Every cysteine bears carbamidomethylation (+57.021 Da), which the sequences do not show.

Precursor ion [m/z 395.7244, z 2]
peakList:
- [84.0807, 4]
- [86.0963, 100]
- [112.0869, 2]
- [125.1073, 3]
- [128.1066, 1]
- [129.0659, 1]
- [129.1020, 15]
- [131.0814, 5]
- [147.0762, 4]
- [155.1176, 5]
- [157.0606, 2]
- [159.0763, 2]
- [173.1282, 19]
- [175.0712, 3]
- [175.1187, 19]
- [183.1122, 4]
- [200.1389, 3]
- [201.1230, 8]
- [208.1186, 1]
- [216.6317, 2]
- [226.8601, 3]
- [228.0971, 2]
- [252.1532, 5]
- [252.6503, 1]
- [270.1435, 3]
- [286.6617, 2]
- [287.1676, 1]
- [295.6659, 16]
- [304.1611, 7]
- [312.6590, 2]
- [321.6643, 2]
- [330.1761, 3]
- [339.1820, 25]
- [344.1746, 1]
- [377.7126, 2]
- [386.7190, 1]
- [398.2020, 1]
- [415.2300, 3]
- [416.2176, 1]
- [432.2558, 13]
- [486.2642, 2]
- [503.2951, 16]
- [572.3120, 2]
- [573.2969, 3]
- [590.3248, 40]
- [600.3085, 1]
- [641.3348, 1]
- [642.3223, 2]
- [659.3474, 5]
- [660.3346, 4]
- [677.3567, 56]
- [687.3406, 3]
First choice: LSSAKER
Estimated probability: 0.99
Mass error: -0.3 ppm
Bonds covered: 6 of 6
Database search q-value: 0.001
Protein match: Albumin (ALB, P35747)
Position in protein: 214-220
Neutral mass: 789.434 Da
Termini: one end was not made by the enzyme
Order not shown by the fragments: none
Assigned peaks:
immonium L/I	86.0963
y6	677.3567
y5	590.3248
y6++	339.1820
a2	173.1282
y1	175.1187
y4	503.2951
y5++	295.6659
y3	432.2558
b2	201.1230
y2	304.1611
internal-SA-CO	131.0814
y6-H2O	659.3474
y4++	252.1532
y6-NH3	660.3346
internal-SS-CO	147.0762
immonium K-NH3	84.0807
b2-H2O	183.1122
y6-H2O++	330.1761
y5-NH3	573.2969
internal-AK	200.1389
internal-SS	175.0712
b3-H2O	270.1435
y3-NH3	415.2300
y5-H2O++	286.6617
internal-SA	159.0763
immonium R-NH3	112.0869
y4-NH3	486.2642
internal-SS-H2O	157.0606
y5-H2O	572.3120
prec-H2O++	386.7190

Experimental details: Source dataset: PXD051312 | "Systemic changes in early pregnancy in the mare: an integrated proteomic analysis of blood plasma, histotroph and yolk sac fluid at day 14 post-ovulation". Source species: Equus caballus. Experimental condition: health: non-pregnant; time: day 14 post-ovulation. Cleaved with trypsin. Ions fragmented via HCD.